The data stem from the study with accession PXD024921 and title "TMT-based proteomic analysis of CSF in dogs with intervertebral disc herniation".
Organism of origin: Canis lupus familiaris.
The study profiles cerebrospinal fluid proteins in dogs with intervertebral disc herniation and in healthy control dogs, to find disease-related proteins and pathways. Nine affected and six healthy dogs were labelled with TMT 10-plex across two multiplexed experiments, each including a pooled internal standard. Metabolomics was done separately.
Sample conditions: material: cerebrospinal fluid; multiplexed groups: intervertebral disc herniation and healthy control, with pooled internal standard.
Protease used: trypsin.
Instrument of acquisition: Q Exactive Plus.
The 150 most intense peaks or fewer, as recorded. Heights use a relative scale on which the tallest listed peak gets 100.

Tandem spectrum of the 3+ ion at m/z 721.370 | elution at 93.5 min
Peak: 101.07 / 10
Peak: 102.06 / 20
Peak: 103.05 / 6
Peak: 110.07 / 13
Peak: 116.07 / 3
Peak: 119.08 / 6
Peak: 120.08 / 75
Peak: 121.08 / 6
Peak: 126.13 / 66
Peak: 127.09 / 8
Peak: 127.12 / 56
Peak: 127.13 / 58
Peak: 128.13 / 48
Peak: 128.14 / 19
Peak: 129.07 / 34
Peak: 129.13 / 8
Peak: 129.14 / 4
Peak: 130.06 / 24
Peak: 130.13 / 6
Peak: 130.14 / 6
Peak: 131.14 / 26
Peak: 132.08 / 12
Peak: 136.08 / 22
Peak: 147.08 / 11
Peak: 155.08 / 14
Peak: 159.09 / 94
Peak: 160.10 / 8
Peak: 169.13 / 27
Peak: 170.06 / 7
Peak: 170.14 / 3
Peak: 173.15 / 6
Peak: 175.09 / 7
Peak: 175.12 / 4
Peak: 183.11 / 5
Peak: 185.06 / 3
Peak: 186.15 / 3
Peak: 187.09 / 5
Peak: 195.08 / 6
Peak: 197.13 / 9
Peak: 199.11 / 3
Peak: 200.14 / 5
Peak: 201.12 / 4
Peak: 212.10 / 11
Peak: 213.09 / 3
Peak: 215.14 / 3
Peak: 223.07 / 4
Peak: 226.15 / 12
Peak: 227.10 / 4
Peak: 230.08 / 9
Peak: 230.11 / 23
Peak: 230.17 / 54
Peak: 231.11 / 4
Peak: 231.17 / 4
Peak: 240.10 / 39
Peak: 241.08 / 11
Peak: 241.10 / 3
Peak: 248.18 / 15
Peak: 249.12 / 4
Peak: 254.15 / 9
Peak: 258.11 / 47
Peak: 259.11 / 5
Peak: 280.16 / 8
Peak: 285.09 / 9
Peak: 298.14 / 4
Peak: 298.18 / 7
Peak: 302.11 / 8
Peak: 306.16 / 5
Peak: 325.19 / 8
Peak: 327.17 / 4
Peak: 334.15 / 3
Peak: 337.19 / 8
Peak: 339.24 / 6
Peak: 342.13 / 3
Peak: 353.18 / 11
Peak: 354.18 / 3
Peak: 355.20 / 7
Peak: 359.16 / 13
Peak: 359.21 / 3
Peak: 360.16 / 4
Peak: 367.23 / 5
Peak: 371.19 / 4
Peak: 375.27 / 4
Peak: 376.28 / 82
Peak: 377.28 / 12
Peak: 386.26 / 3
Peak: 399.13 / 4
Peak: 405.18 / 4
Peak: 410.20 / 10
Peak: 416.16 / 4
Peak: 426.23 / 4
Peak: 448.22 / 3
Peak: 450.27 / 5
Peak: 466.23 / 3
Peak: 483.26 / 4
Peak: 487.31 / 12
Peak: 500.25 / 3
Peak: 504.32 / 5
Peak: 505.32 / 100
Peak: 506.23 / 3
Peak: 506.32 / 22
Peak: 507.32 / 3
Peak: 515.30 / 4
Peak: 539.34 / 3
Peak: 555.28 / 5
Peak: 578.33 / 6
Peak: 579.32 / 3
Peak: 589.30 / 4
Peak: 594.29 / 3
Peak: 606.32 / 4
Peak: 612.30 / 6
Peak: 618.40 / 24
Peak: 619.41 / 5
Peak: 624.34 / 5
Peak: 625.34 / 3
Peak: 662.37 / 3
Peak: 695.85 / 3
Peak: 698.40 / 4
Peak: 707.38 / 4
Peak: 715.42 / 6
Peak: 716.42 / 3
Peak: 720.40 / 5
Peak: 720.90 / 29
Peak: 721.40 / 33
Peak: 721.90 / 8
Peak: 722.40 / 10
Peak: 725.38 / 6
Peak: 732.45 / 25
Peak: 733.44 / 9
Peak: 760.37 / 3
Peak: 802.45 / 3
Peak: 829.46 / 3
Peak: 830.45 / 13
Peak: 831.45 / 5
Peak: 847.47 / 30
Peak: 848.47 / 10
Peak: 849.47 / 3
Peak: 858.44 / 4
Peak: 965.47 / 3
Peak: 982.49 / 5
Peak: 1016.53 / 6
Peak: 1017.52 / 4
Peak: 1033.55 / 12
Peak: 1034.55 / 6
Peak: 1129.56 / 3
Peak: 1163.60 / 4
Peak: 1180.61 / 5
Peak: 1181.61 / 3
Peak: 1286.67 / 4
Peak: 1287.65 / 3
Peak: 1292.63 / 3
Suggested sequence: EQIGPVTQEFWDNLEK(tmt), probability 80% or EQLGPVTQEFWDNLEK(tmt), probability 20%
Mass alone cannot separate the I and L versions.
Precursor neutral mass: 2161.088 Da
Assignments (best match):
101.07,imm. Q
102.06,a1
120.08,imm. F
121.08,imm. F 13C
126.13,reporter
127.09,GP-CO internal
127.12,reporter
127.13,reporter
128.13,reporter
128.14,reporter
129.13,reporter
129.14,reporter
130.13,reporter
130.14,reporter
131.14,reporter
155.08,GP internal
159.09,imm. W
160.10,imm. W 13C
169.13,PV-CO internal
170.14,PV-CO internal 13C
183.11,VT-H2O internal
197.13,PV internal
201.12,VT internal
230.08,DN internal
230.11,a2
230.17,cleaved tag
231.11,a2 13C
231.17,cleaved tag 13C
240.10,b2-H2O
241.08,b2-NH3
241.10,b2-H2O 13C
254.15,GPV internal
258.11,b2
259.11,b2 13C
280.16,PVT-H2O internal
298.18,PVT internal
302.11,WD internal
306.16,FW-CO internal
334.15,FW internal
353.18,b3-H2O
354.18,b3-H2O 13C
355.20,GPVT internal
359.16,TQE internal
360.16,TQE internal 13C
367.23,IGPV internal
371.19,b3
376.28,y1
377.28,y1 13C
405.18,QEF internal
410.20,b4-H2O
416.16,WDN internal
426.23,PVTQ internal
487.31,y2-H2O
505.32,y2
506.32,y2 13C
507.32,y2 13C2
555.28,PVTQE internal
606.32,b6-H2O
618.40,y3
619.41,y3 13C
624.34,b6
625.34,b6 13C
707.38,b7-H2O
715.42,y4-NH3
716.42,y4-NH3 13C
725.38,b7
732.45,y4
829.46,y5-H2O
830.45,y5-NH3
831.45,y5-NH3 13C
847.47,y5
848.47,y5 13C
849.47,y5 13C2
965.47,b9-NH3
982.49,b9
1016.53,y6-NH3
1017.52,y6-NH3 13C
1033.55,y6
1034.55,y6 13C
1129.56,b10
1163.60,y7-NH3
1180.61,y7
1181.61,y7 13C
1292.63,y8-NH3